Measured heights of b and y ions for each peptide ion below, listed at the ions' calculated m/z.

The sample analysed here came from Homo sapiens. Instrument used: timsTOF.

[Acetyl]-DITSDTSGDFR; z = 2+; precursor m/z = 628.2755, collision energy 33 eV
271.129 | 0.908 <b2>
322.187 | 0.958 <y2>
372.177 | 0.542 <b3>
437.214 | 0.817 <y3>
494.236 | 0.733 <y4>
581.268 | 0.275 <y5>
682.315 | 0.925 <y6>
762.315 | 0.350 <b7>
797.342 | 0.458 <y7>
819.337 | 0.492 <b8>
884.374 | 0.883 <y8>
985.422 | 1.000 <y9>

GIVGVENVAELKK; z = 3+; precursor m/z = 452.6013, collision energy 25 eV
275.208 | 0.680 <y2>
388.292 | 0.691 <y3>
401.245 | 0.629 <y7++>
465.766 | 0.275 <y8++>
515.301 | 0.814 <y9++>
543.811 | 1.000 <y10++>
588.372 | 0.989 <y5>
593.346 | 0.506 <y11++>
687.440 | 0.500 <y6>
801.483 | 0.859 <y7>
930.525 | 0.309 <y8>
1086.615 | 0.287 <y10>

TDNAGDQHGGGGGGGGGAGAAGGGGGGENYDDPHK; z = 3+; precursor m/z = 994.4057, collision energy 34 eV
331.125 | 0.760 <b3>
381.224 | 0.264 <y3>
574.210 | 0.312 <b6>
751.319 | 0.832 <y16++>
779.829 | 0.872 <y17++>
839.328 | 0.320 <b8>
897.363 | 1.000 <b24++>
929.391 | 0.384 <y22++>
1010.392 | 0.424 <b11>
1131.470 | 0.400 <y10>
1204.503 | 0.680 <y29++>
1243.483 | 0.608 <b31++>
1300.996 | 0.608 <b32++>
1302.535 | 0.432 <y13>
1352.521 | 0.216 <b17>
1359.556 | 0.408 <y14>
1480.580 | 0.680 <b19>

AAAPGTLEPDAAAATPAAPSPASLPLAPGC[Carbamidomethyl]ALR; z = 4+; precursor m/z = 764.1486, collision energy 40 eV
337.176 | 0.766 <y6++>
469.241 | 0.324 <b6>
477.763 | 0.604 <y9++>
519.271 | 0.243 <y4>
576.292 | 0.207 <y5>
582.325 | 0.167 <b7>
673.345 | 1.000 <y6>
705.382 | 0.275 <y14++>
711.367 | 0.441 <b8>
744.382 | 0.811 <y7>
753.909 | 0.469 <y15++>
857.466 | 0.414 <y8>
873.472 | 0.423 <y18++>
923.447 | 0.234 <b10>
954.519 | 0.527 <y9>
994.484 | 0.342 <b11>
1065.521 | 0.194 <b12>
1067.603 | 0.396 <y10>
1136.558 | 0.221 <b13>
1154.635 | 0.122 <y11>
1207.595 | 0.279 <b14>
1225.672 | 0.216 <y12>
1308.643 | 0.257 <b15>
1322.725 | 0.270 <y13>

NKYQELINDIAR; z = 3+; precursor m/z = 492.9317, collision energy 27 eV
359.240 | 1.000 <y3>
474.267 | 0.490 <y4>
534.267 | 0.338 <b4>
588.310 | 0.201 <y5>
663.310 | 0.402 <b5>
701.394 | 0.358 <y6>
776.394 | 0.373 <b6>
889.478 | 0.206 <b7>

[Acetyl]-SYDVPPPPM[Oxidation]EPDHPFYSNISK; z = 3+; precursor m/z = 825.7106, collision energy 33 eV
408.140 | 1.000 <b3>
507.209 | 0.400 <b4>
604.261 | 0.392 <b5>
798.367 | 0.231 <b7>
839.383 | 0.310 <y14++>
936.435 | 0.278 <y16++>
984.962 | 0.290 <y17++>
1034.496 | 0.325 <y18++>
1092.009 | 0.231 <y19++>

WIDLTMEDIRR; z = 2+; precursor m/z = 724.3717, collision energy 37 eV
415.198 | 1.000 <b3>
444.304 | 0.624 <y3>
528.282 | 0.889 <b4>
559.331 | 0.530 <y4>
629.329 | 0.701 <b5>
760.370 | 0.547 <b6>
819.414 | 0.359 <y6>
1004.439 | 0.410 <b8>
1033.546 | 0.427 <y8>
1148.573 | 0.573 <y9>
1261.657 | 0.786 <y10>

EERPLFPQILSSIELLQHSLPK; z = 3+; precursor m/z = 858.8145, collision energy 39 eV
244.166 | 0.423 <y2>
415.194 | 0.310 <b3>
499.259 | 1.000 <b8++>
555.801 | 0.417 <b9++>
581.341 | 0.571 <y5>
612.343 | 0.542 <b10++>
625.330 | 0.560 <b5>
632.867 | 0.619 <y11++>
655.859 | 0.851 <b11++>
676.383 | 0.327 <y12++>
699.375 | 0.339 <b12++>
709.399 | 0.554 <y6>
772.399 | 0.524 <b6>
853.496 | 0.518 <y15++>
935.567 | 0.238 <y8>
1064.610 | 0.238 <y9>
1066.081 | 0.458 <b18++>
1166.139 | 0.322 <b20++>
1177.694 | 0.208 <y10>
1351.758 | 0.268 <y12>
1577.926 | 0.155 <y14>

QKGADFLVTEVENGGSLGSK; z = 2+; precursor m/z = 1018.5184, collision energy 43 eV
257.161 | 0.676 <b2>
291.166 | 0.887 <y3>
385.219 | 0.366 <b4>
404.250 | 0.507 <y4>
491.282 | 0.605 <y5>
500.246 | 0.514 <b5>
548.304 | 0.605 <y6>
605.325 | 0.458 <y7>
647.315 | 1.000 <b6>
719.368 | 0.359 <y8>
760.399 | 0.232 <b7>
848.411 | 0.310 <y9>
859.467 | 0.887 <b8>
947.479 | 0.465 <y10>
960.515 | 0.437 <b9>
1076.522 | 0.380 <y11>
1089.557 | 0.394 <b10>
1177.570 | 0.676 <y12>
1188.626 | 0.423 <b11>
1276.638 | 0.458 <y13>
1317.668 | 0.394 <b12>
1389.722 | 0.225 <y14>

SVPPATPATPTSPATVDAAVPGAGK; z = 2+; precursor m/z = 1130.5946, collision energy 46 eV
429.246 | 0.479 <y5>
452.250 | 1.000 <b5>
553.298 | 0.894 <b6>
785.415 | 0.511 <y9>
822.436 | 0.840 <b9>
1107.568 | 0.575 <b12>
1153.621 | 0.372 <y13>
1438.754 | 0.840 <y16>

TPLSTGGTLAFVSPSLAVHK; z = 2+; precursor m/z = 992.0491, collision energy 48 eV
284.172 | 0.679 <y2>
312.192 | 0.649 <b3>
383.240 | 0.470 <y3>
399.224 | 0.149 <b4>
454.277 | 0.518 <y4>
500.271 | 0.470 <b5>
557.293 | 0.292 <b6>
567.361 | 0.280 <y5>
614.314 | 1.000 <b7>
715.362 | 0.583 <b8>
751.446 | 0.661 <y7>
828.446 | 0.661 <b9>
838.478 | 0.292 <y8>
899.483 | 0.565 <b10>
937.547 | 0.440 <y9>
1046.552 | 0.226 <b11>
1084.615 | 0.810 <y10>
1145.620 | 0.196 <b12>
1155.652 | 0.196 <y11>
1268.736 | 0.214 <y12>
1426.805 | 0.536 <y14>
1483.827 | 0.322 <y15>
1699.927 | 0.458 <b18>

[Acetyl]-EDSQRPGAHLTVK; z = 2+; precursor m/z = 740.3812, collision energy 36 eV
246.181 | 0.795 <y2>
460.313 | 0.569 <y4>
597.372 | 0.409 <y5>
658.279 | 1.000 <b5>
822.483 | 0.803 <y8>
883.390 | 0.701 <b8>
1020.449 | 0.285 <b9>
1133.533 | 0.577 <b10>
1234.581 | 0.292 <b11>

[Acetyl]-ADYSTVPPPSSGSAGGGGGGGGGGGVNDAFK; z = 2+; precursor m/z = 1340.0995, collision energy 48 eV
479.177 | 0.754 <b4>
580.225 | 0.597 <b5>
679.293 | 0.412 <b6>
750.378 | 0.614 <y7>
1144.516 | 1.000 <b11>
1206.550 | 0.290 <y15>
1391.630 | 0.386 <y18>